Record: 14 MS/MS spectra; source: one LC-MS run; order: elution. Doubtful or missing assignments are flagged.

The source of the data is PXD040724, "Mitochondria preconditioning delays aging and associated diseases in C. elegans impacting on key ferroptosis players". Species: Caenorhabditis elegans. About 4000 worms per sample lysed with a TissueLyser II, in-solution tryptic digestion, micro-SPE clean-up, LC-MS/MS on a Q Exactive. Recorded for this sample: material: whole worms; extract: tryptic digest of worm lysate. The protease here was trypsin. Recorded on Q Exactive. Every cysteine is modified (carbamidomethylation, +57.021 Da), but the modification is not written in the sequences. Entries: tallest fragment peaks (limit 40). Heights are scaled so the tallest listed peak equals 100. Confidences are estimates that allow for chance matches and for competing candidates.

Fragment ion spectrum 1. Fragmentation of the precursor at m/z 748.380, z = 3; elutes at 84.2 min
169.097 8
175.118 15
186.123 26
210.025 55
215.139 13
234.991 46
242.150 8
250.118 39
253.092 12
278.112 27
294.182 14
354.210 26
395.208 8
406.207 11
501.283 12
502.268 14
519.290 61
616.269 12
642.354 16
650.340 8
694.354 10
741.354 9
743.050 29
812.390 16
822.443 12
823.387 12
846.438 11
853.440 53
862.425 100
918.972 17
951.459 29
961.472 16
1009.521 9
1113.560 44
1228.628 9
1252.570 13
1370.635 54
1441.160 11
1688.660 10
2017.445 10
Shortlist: {"NYKIPAGKPANEFAFNGEFK isolated at M+1": "90%"}
Modified residues: none
Share of listed intensity explained: 48%
Precursor neutral mass: 2242.118 Da (M+1 peak)
Annotation:
169.097 8 PA internal
175.118 15 ?
186.123 26 GK internal
210.025 55 ?
215.139 13 ?
234.991 46 ?
242.150 8 ?
250.118 39 a2
253.092 12 ?
278.112 27 b2
294.182 14 y2
354.210 26 PAGK internal
395.208 8 ?
406.207 11 b3
501.283 12 b4-H2O
502.268 14 b4-NH3
519.290 61 b4
616.269 12 ?
642.354 16 ?
650.340 8 ?
694.354 10 ?
741.354 9 y6
743.050 29 ?
812.390 16 y7
822.443 12 ?
823.387 12 ?
846.438 11 ?
853.440 53 ?
862.425 100 y16++
918.972 17 y17++
951.459 29 ?
961.472 16 ?
1009.521 9 ?
1113.560 44 ?
1228.628 9 ?
1252.570 13 ?
1370.635 54 y12
1441.160 11 ?
1688.660 10 ?
2017.445 10 ?

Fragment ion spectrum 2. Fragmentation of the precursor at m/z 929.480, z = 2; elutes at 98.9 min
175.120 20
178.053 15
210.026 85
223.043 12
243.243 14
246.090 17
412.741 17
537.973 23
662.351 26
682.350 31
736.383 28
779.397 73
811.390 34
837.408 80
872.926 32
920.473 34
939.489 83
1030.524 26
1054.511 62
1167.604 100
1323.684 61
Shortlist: {"IADSFGVLDKESGLSYR isolated at M+1": "99%"}
Modified residues: none
Share of listed intensity explained: 56%
Precursor neutral mass: 1856.945 Da (M+1 peak)
Annotation:
175.120 20 y1
178.053 15 ?
210.026 85 ?
223.043 12 ?
243.243 14 ?
246.090 17 ?
412.741 17 ?
537.973 23 ?
662.351 26 y12++
682.350 31 y6
736.383 28 ?
779.397 73 y14++
811.390 34 y7
837.408 80 ?
872.926 32 ?
920.473 34 ?
939.489 83 y8
1030.524 26 ?
1054.511 62 y9
1167.604 100 y10
1323.684 61 y12

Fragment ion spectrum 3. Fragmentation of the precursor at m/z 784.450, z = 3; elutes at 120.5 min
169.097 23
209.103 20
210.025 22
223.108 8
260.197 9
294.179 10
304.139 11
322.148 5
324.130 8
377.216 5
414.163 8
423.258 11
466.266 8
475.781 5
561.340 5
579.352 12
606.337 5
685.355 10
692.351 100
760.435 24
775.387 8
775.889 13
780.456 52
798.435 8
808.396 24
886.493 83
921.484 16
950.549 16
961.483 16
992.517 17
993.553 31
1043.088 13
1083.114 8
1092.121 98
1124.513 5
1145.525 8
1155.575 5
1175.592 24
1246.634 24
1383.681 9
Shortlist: {"APPVTLPDTPNIALPAVPASRPR isolated at M+1": "90%"}
Modified residues: none
Share of listed intensity explained: 37%
Precursor neutral mass: 2350.328 Da (M+1 peak)
Annotation:
169.097 23 b2
209.103 20 ?
210.025 22 ?
223.108 8 ?
260.197 9 ?
294.179 10 PPV internal
304.139 11 ?
322.148 5 ?
324.130 8 ?
377.216 5 ?
414.163 8 ?
423.258 11 ?
466.266 8 b5
475.781 5 y9++
561.340 5 b6-H2O
579.352 12 b6
606.337 5 ?
685.355 10 ?
692.351 100 ?
760.435 24 y22+++
775.387 8 ?
775.889 13 ?
780.456 52 y15++
798.435 8 ?
808.396 24 ?
886.493 83 y17++
921.484 16 ?
950.549 16 y9
961.483 16 ?
992.517 17 ?
993.553 31 y19++
1043.088 13 y20++
1083.114 8 y21-NH3++
1092.121 98 ?
1124.513 5 ?
1145.525 8 ?
1155.575 5 ?
1175.592 24 ?
1246.634 24 ?
1383.681 9 ?

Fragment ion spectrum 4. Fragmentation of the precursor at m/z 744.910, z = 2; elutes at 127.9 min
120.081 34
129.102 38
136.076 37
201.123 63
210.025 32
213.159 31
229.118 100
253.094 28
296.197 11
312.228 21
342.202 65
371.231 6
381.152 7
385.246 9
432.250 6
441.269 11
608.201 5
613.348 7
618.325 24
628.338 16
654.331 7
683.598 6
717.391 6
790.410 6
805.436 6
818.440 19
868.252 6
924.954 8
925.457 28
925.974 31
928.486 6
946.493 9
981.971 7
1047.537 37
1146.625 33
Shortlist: {"DLIVTQTVWEGVK isolated at M+1": "99%"}
Modified residues: none
Share of listed intensity explained: 58%
Precursor neutral mass: 1487.805 Da (M+1 peak)
Annotation:
120.081 34 ?
129.102 38 y1-H2O
136.076 37 ?
201.123 63 a2
210.025 32 ?
213.159 31 IV internal
229.118 100 b2
253.094 28 ?
296.197 11 ?
312.228 21 ?
342.202 65 b3
371.231 6 ?
381.152 7 ?
385.246 9 ?
432.250 6 y4
441.269 11 b4
608.201 5 ?
613.348 7 ?
618.325 24 y5
628.338 16 ?
654.331 7 ?
683.598 6 ?
717.391 6 y6
790.410 6 ?
805.436 6 ?
818.440 19 y7
868.252 6 ?
924.954 8 ?
925.457 28 ?
925.974 31 ?
928.486 6 y8-H2O
946.493 9 y8
981.971 7 ?
1047.537 37 y9
1146.625 33 y10

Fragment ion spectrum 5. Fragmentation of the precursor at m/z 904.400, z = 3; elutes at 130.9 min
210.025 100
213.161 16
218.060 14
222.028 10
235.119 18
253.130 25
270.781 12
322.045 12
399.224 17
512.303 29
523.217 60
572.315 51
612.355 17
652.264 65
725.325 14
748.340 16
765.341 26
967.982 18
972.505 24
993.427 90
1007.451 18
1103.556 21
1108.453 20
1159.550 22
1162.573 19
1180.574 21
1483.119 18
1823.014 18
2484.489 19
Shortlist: {"VLDALLAACETNDESDPMIESCEK isolated at M+1": "70%", "VLDALLAACETN[+0.9840]DESDPMIESCEK": "20%"}
Precursor neutral mass: 2710.178 Da (M+1 peak)
Annotation under the best match:
210.025 100 ?
213.161 16 b2
218.060 14 ?
222.028 10 ?
235.119 18 ?
253.130 25 ?
270.781 12 ?
322.045 12 ?
399.224 17 b4
512.303 29 b5
523.217 60 y4
572.315 51 ?
612.355 17 ?
652.264 65 y5
725.325 14 ?
748.340 16 ?
765.341 26 y6
967.982 18 ?
972.505 24 ?
993.427 90 y8
1007.451 18 ?
1103.556 21 ?
1108.453 20 y9
1159.550 22 ?
1162.573 19 ?
1180.574 21 ?
1483.119 18 ?
1823.014 18 ?
2484.489 19 ?

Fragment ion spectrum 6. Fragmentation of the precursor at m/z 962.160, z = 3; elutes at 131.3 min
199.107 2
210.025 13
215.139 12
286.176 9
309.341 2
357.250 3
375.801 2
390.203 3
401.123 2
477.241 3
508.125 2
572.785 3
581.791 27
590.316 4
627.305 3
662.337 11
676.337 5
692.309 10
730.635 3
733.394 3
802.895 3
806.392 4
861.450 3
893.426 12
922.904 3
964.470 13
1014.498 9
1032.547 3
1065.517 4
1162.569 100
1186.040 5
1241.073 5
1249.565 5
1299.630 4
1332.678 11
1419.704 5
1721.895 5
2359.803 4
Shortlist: {"IDYHYKFDGLVLSGLPTASSELSQSR isolated at M+1": "99%"}
Modified residues: none
Share of listed intensity explained: 67%
Precursor neutral mass: 2883.458 Da (M+1 peak)
Annotation:
199.107 2 PT internal
210.025 13 ?
215.139 12 ?
286.176 9 ?
309.341 2 ?
357.250 3 ?
375.801 2 ?
390.203 3 y3
401.123 2 ?
477.241 3 y4
508.125 2 ?
572.785 3 y11-H2O++
581.791 27 y11++
590.316 4 y5
627.305 3 ?
662.337 11 ?
676.337 5 b11++
692.309 10 b5
730.635 3 ?
733.394 3 ?
802.895 3 ?
806.392 4 y7
861.450 3 b15++
893.426 12 y8
922.904 3 ?
964.470 13 y9
1014.498 9 ?
1032.547 3 y20++
1065.517 4 y10
1162.569 100 y11
1186.040 5 ?
1241.073 5 ?
1249.565 5 ?
1299.630 4 ?
1332.678 11 y13
1419.704 5 y14
1721.895 5 b15
2359.803 4 ?

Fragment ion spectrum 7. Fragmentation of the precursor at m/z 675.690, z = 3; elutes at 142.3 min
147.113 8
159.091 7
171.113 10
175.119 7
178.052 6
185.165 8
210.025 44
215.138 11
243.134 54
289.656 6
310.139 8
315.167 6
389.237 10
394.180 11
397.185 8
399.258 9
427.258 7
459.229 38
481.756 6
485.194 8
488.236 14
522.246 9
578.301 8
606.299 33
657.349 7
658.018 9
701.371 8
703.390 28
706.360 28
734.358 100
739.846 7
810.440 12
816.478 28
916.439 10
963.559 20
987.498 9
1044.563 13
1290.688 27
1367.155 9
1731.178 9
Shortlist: {"RASGSFQPTEFLSNLLEK isolated at M+1": "90%"}
Modified residues: none
Share of listed intensity explained: 63%
Precursor neutral mass: 2024.048 Da (M+1 peak)
Annotation:
147.113 8 y1
159.091 7 ?
171.113 10 ?
175.119 7 ?
178.052 6 ?
185.165 8 ?
210.025 44 ?
215.138 11 LE-CO internal
243.134 54 LE internal
289.656 6 ?
310.139 8 ?
315.167 6 LSN internal
389.237 10 y3
394.180 11 ?
397.185 8 ?
399.258 9 ?
427.258 7 ?
459.229 38 b5
481.756 6 ?
485.194 8 ?
488.236 14 ?
522.246 9 b10-H2O++
578.301 8 a6
606.299 33 b6
657.349 7 ?
658.018 9 ?
701.371 8 y12-NH3++
703.390 28 y6
706.360 28 a7
734.358 100 b7
739.846 7 ?
810.440 12 ?
816.478 28 y7
916.439 10 ?
963.559 20 y8
987.498 9 ?
1044.563 13 ?
1290.688 27 y11
1367.155 9 ?
1731.178 9 ?

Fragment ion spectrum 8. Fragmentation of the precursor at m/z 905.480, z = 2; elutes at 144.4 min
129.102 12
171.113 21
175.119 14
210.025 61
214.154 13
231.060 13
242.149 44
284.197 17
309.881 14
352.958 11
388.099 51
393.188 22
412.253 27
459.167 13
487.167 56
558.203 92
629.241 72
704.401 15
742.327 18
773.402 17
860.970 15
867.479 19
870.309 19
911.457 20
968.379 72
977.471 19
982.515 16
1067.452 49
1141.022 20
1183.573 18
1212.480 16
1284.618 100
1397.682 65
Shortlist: {"IGIQLTDSNYVVLSMR isolated at M+1": "99%"}
Modified residues: none
Share of listed intensity explained: 30%
Precursor neutral mass: 1808.945 Da (M+1 peak)
Annotation:
129.102 12 ?
171.113 21 b2
175.119 14 y1
210.025 61 ?
214.154 13 ?
231.060 13 ?
242.149 44 ?
284.197 17 b3
309.881 14 ?
352.958 11 ?
388.099 51 ?
393.188 22 y3
412.253 27 b4
459.167 13 ?
487.167 56 ?
558.203 92 ?
629.241 72 ?
704.401 15 y6
742.327 18 ?
773.402 17 ?
860.970 15 ?
867.479 19 y7
870.309 19 ?
911.457 20 ?
968.379 72 ?
977.471 19 ?
982.515 16 ?
1067.452 49 ?
1141.022 20 ?
1183.573 18 y10
1212.480 16 ?
1284.618 100 y11
1397.682 65 y12

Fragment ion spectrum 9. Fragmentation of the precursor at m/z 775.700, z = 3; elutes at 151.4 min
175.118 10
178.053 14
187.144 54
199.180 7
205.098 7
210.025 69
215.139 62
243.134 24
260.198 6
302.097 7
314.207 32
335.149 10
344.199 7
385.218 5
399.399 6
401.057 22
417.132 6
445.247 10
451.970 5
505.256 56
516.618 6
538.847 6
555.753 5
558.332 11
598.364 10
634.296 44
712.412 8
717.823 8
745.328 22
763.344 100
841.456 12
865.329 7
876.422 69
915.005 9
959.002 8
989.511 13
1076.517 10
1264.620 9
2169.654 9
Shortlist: {"TIVMIDTTEDESLIEEGLCR isolated at M+1": "99%"}
Modified residues: only the fixed ones
Share of listed intensity explained: 67%
Precursor neutral mass: 2324.078 Da (M+1 peak)
Annotation:
175.118 10 y1
178.053 14 ?
187.144 54 a2
199.180 7 ?
205.098 7 ?
210.025 69 ?
215.139 62 b2
243.134 24 IE internal
260.198 6 ?
302.097 7 ?
314.207 32 b3
335.149 10 y2
344.199 7 IVM internal
385.218 5 ?
399.399 6 ?
401.057 22 ?
417.132 6 ?
445.247 10 b4
451.970 5 ?
505.256 56 y4
516.618 6 ?
538.847 6 ?
555.753 5 ?
558.332 11 b5
598.364 10 ?
634.296 44 y5
712.412 8 ?
717.823 8 ?
745.328 22 y6-H2O
763.344 100 y6
841.456 12 ?
865.329 7 ?
876.422 69 y7
915.005 9 ?
959.002 8 ?
989.511 13 y8
1076.517 10 ?
1264.620 9 ?
2169.654 9 ?

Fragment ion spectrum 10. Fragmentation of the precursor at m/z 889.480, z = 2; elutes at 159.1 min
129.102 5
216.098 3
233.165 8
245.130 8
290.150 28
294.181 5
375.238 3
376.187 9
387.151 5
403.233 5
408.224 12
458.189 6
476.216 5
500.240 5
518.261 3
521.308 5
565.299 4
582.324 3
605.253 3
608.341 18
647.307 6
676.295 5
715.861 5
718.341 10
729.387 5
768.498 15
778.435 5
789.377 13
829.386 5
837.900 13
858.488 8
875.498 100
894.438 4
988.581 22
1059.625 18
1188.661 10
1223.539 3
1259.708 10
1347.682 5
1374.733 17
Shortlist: {"AAFIDAEALPGISLNFK isolated at M+1": "99%"}
Modified residues: none
Share of listed intensity explained: 71%
Precursor neutral mass: 1776.945 Da (M+1 peak)
Annotation:
129.102 5 y1-H2O
216.098 3 ?
233.165 8 ?
245.130 8 ?
290.150 28 b3
294.181 5 y2
375.238 3 a4
376.187 9 FID internal
387.151 5 DAEA internal
403.233 5 b4
408.224 12 y3
458.189 6 ?
476.216 5 ?
500.240 5 ?
518.261 3 b5
521.308 5 y4
565.299 4 ?
582.324 3 PGISLN internal
605.253 3 ?
608.341 18 y5
647.307 6 ?
676.295 5 ?
715.861 5 ?
718.341 10 b7
729.387 5 ?
768.498 15 ?
778.435 5 ?
789.377 13 b8
829.386 5 ?
837.900 13 ?
858.488 8 ?
875.498 100 y8
894.438 4 ?
988.581 22 y9
1059.625 18 y10
1188.661 10 y11
1223.539 3 ?
1259.708 10 y12
1347.682 5 ?
1374.733 17 y13

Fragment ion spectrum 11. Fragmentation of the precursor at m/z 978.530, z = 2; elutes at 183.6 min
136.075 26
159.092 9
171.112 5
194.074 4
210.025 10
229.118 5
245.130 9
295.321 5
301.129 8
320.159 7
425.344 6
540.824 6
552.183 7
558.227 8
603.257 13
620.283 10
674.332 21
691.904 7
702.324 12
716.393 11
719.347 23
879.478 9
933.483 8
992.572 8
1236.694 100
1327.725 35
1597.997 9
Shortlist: {"VGYWNVPFITSAVLFNK isolated at M+1": "90%"}
Modified residues: none
Share of listed intensity explained: 58%
Precursor neutral mass: 1955.045 Da (M+1 peak)
Annotation:
136.075 26 Y immonium
159.092 9 W immonium
171.112 5 AV internal
194.074 4 ?
210.025 10 ?
229.118 5 ?
245.130 9 ?
295.321 5 ?
301.129 8 WN internal
320.159 7 b3
425.344 6 ?
540.824 6 ?
552.183 7 ?
558.227 8 ?
603.257 13 b5-NH3
620.283 10 b5
674.332 21 ?
691.904 7 ?
702.324 12 b6-NH3
716.393 11 ?
719.347 23 b6
879.478 9 ?
933.483 8 ?
992.572 8 y9
1236.694 100 y11
1327.725 35 ?
1597.997 9 ?

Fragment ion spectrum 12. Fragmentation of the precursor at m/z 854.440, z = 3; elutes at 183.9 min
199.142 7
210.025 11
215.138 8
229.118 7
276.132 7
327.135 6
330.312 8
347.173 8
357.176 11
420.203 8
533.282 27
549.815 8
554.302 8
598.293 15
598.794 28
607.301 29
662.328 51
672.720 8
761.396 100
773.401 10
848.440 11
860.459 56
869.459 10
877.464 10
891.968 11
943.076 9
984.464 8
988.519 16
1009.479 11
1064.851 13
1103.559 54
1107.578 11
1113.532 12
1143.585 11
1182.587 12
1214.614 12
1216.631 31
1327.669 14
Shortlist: {"QFAQGDRIDVTLLDQVVEIMNR isolated at M+1": "75%", "QFAQ[+0.9840]GDRIDVTLLDQVVEIMNR": "15%"}
Precursor neutral mass: 2560.298 Da (M+1 peak)
Annotation under the best match:
199.142 7 VV internal
210.025 11 ?
215.138 8 TL internal
229.118 7 ID internal
276.132 7 b2
327.135 6 ?
330.312 8 ?
347.173 8 b3
357.176 11 LDQ internal
420.203 8 y3
533.282 27 y4
549.815 8 ?
554.302 8 ?
598.293 15 ?
598.794 28 ?
607.301 29 b11-H2O++
662.328 51 y5
672.720 8 ?
761.396 100 y6
773.401 10 ?
848.440 11 precursor-NH3+++
860.459 56 y7
869.459 10 ?
877.464 10 ?
891.968 11 b16-NH3++
943.076 9 ?
984.464 8 ?
988.519 16 y8
1009.479 11 ?
1064.851 13 ?
1103.559 54 y9
1107.578 11 y19++
1113.532 12 b10-NH3
1143.585 11 ?
1182.587 12 ?
1214.614 12 ?
1216.631 31 y10
1327.669 14 b12-NH3

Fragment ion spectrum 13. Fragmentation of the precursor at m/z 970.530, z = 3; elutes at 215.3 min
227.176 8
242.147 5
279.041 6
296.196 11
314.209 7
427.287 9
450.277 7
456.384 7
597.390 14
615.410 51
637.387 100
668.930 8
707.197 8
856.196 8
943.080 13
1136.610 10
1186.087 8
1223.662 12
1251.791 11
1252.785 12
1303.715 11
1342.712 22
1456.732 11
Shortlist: {"ILSLLTEQITLLDTMSPLDFVDFRK isolated at M+1": "85%"}
Modified residues: none
Share of listed intensity explained: 18%
Precursor neutral mass: 2908.568 Da (M+1 peak)
Annotation:
227.176 8 b2
242.147 5 ?
279.041 6 ?
296.196 11 b3-H2O
314.209 7 b3
427.287 9 b4
450.277 7 y3
456.384 7 ?
597.390 14 ?
615.410 51 ?
637.387 100 ?
668.930 8 ?
707.197 8 ?
856.196 8 ?
943.080 13 ?
1136.610 10 y9
1186.087 8 ?
1223.662 12 y10
1251.791 11 ?
1252.785 12 ?
1303.715 11 ?
1342.712 22 ?
1456.732 11 ?

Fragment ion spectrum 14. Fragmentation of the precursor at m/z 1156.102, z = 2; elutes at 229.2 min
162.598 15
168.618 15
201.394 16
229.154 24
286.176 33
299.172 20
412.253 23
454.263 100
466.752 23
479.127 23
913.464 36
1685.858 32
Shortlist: {"NLIAIAQVLEEGFN[+0.9840]GWTPAGPL": "50%", "NLIAIAQVLEEGFNGWTPAGPL isolated at M+1": "5%"}
Precursor neutral mass: 2310.189 Da
Annotation under the best match:
162.598 15 ?
168.618 15 ?
201.394 16 ?
229.154 24 y2
286.176 33 y3
299.172 20 AQV internal
412.253 23 b4
454.263 100 y5
466.752 23 ?
479.127 23 ?
913.464 36 ?
1685.858 32 ?